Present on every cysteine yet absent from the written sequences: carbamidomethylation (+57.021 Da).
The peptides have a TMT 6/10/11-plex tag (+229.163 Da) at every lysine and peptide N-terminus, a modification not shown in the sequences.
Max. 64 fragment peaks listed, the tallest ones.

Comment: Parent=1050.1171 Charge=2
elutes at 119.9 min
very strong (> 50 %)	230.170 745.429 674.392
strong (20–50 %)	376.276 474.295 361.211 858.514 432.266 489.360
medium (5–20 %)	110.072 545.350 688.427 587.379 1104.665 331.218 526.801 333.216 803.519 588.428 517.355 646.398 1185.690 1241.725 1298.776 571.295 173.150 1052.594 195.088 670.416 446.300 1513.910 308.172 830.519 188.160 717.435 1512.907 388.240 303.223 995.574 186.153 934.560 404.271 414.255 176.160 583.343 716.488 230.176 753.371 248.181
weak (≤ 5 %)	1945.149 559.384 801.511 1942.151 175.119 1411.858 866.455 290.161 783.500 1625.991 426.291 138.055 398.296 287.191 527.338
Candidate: TTIEAIHGLMSQVIK
How sure: secure
Elemental formula: C88[13C]8H165N21[15N]2O26S
Monoisotopic mass: 2098.2226 Da
Mass error: -1.4 ppm
Matched intensity: 67%
Source protein: COP9 signalosome complex subunit 5 (COPS5, Q92905)
Order taken from the database: none
Marked peaks: cleaved tag (230.170); b5 (745.429); b4 (674.392); y1 (376.276); b6 (858.514); b2 (432.266); y2 (489.360); H immonium (110.072); b3 (545.350); y8 (1104.665); b1 (331.218); b8++ (526.801); y5 (803.519); y3 (588.428); a3 (517.355); a4 (646.398); y9 (1241.725); b8 (1052.594); int(HG) (195.088); int(IHG) (308.172); a6 (830.519); a5 (717.435); a1 (303.223); b7 (995.574); y6 (934.560); a2 (404.271); b2-H2O (414.255); b9++ (583.343); y4 (716.488); b3-H2O (527.338)

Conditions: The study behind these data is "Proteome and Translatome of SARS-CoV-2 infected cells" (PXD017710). The sample was sourced from Homo sapiens. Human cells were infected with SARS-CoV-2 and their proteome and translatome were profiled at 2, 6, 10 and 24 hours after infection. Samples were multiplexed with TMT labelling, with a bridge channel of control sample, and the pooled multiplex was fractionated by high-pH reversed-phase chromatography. Sample conditions: run type: fraction series; material: cells; fraction: 8. Enzyme used for proteolysis: trypsin. The measurements used Q Exactive HF as the mass spectrometer and HCD for fragmentation.